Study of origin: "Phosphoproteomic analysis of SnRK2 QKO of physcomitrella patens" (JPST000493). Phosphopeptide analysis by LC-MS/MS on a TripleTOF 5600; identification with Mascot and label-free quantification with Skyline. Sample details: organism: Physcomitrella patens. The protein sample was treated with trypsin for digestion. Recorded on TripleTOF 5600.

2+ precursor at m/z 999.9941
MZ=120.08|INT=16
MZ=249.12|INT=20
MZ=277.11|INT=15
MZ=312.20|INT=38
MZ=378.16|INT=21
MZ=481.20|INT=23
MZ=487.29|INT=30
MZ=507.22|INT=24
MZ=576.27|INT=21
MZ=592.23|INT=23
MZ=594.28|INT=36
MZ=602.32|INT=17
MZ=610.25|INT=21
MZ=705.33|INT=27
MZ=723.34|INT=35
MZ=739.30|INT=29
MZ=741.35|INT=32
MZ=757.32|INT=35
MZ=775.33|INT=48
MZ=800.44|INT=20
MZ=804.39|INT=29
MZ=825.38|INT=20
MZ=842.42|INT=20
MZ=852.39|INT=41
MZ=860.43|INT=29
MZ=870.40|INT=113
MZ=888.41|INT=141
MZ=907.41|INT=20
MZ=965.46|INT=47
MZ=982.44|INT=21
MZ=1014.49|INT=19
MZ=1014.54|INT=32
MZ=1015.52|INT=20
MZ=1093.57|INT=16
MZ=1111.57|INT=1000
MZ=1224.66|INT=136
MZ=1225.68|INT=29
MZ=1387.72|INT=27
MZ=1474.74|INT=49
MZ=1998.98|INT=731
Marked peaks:
* 487.29 = y4
* 602.32 = y5
* 804.39 = y7
* 1014.54 = y9
* 1111.57 = y10
* 1224.66 = y11
* 1387.72 = y12
* 1474.74 = y13
* 277.11 = b2
* 378.16 = b3
* 775.33 = b6
* 888.41 = b7
* 1093.57 = y10-H2O
* 507.22 = b4-H2O
* 757.32 = b6-H2O
* 870.40 = b7-H2O
* 249.12 = a2
* 1998.98 = p
* 120.08 = Imm-F
Proposed sequence: FETFSYLPPLSDDQIAR
Confidence: high
Modified residues: none | Chemical formula: C92H135N21O29 | Precursor error: +0.1 ppm | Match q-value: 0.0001 | Neutral mass: 1997.974 Da